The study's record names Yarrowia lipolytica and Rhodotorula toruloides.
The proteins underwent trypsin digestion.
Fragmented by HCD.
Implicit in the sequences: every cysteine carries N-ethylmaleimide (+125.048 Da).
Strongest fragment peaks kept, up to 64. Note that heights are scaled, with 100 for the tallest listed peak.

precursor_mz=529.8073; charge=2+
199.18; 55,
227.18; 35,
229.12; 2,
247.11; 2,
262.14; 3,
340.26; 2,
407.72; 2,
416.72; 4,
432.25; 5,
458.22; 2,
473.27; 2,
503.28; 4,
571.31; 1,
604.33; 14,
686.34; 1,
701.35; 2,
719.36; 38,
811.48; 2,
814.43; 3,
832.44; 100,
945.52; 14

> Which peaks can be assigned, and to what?
| m/z | ion |
|---|---|
| 262.14 | y2 +DK |
| 432.25 | y4 +GL |
| 503.28 | y5 +A |
| 604.33 | y6 +T |
| 719.36 | y7 +D |
| 832.44 | y8 +I |
| 416.72 | y8++ |
| 945.52 | y9 +L |
| 473.27 | y9++ |
| 227.18 | b2 +LL |
| 340.26 | b3 +I |
| 701.35 | y7-H2O |
| 814.43 | y8-H2O |
| 407.72 | y8-H2O++ |
| 199.18 | a2 |
| 229.12 | ID internal |

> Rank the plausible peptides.
LLIDTAGLDK
Reliability: 99%

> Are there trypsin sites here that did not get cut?
The peptide contains none.

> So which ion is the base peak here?
Ion: y8. m/z: 832.44. Corresponds to the last 8 residues (IDTAGLDK), charge 1+.

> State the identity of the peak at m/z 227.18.
The signal at m/z 227.18 corresponds to b2, namely the first 2 residues (LL), charge 1+.